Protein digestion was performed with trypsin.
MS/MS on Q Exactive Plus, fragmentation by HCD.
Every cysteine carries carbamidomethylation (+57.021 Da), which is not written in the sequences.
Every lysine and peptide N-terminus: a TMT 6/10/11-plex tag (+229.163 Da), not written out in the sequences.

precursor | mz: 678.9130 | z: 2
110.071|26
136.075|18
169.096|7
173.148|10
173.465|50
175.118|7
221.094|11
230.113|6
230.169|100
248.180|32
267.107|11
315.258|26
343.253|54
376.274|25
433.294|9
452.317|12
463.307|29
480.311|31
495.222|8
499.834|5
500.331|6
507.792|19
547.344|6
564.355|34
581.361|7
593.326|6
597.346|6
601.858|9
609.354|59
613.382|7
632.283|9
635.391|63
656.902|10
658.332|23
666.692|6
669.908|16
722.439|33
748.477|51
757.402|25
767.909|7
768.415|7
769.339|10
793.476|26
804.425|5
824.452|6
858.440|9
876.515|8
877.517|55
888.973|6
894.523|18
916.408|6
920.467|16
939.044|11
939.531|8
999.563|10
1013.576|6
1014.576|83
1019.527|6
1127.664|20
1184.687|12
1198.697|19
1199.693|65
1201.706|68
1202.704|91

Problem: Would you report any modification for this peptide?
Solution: No, none.

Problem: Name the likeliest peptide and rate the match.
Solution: LHELATSK - confident

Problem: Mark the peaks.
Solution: 376.274 (y1), 463.307 (y2), 564.355 (y3), 635.391 (y4), 748.477 (y5), 877.517 (y6), 1014.576 (y7), 507.792 (y7^2+), 343.253 (b1), 480.311 (b2), 609.354 (b3), 722.439 (b4), 793.476 (b5), 894.523 (b6), 876.515 (b6-H2O), 315.258 (a1), 452.317 (a2), 581.361 (a3), 669.908 (p-H2O^2+), 267.107 (internal-HE), 110.071 (immonium H), 230.169 (whole tag)

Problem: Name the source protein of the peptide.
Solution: ER membrane protein complex subunit 2 (CTHT_0066700, G0SGK9, Chaetomium thermophilum), residues 277 to 284.

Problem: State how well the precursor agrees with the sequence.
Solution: From the calculated m/z, 678.9162, an error of -4.7 ppm follows.

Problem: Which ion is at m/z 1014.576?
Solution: At m/z 1014.576: y7, corresponding to the last 7 residues (HELATSK), charge 1+.